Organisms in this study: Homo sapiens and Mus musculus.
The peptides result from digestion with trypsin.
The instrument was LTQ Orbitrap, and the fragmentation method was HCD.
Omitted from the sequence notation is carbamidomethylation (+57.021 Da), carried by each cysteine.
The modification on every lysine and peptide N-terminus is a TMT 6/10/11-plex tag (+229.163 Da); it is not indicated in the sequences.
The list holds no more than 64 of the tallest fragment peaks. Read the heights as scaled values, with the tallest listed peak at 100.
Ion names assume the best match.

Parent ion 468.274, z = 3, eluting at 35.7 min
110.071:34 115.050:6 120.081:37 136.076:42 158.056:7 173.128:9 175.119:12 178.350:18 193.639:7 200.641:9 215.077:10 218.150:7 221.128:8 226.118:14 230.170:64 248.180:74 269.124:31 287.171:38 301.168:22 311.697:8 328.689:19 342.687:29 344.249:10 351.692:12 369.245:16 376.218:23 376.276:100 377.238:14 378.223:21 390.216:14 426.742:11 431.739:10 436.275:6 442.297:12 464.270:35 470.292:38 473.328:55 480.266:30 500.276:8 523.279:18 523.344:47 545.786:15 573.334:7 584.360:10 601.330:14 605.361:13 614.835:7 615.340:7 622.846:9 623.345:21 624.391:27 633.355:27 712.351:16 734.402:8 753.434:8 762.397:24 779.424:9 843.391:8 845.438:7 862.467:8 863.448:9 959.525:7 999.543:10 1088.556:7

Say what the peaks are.
mz,ion
120.08,immonium F
136.08,immonium Y
193.64,b(1)++
230.17,tag ion
376.28,y(1)
390.22,b(4)++
431.74,b(5)-H2O++
470.29,b(2)-NH3
500.28,y(6)-H2O++
523.34,y(2)
624.39,y(3)
633.36,b(3)-NH3
753.43,y(4)
762.40,b(4)-NH3
779.42,b(4)
862.47,b(5)-H2O
863.45,b(5)-NH3
999.54,y(6)-H2O

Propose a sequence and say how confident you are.
RTYETFK
Probability: 0.99

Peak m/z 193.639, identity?
m/z 193.639 is labelled b(1)++, which refers to the first residue (R), charge 2+.

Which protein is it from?
Transcription factor p65 (RELA, Q04206, Homo sapiens), residues 304 to 310; it is shared, with other genes numbering 1.

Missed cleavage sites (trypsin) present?
Cleavage was missed after R1, for a total of 1.

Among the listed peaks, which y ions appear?
y1, y2, y3 and y4.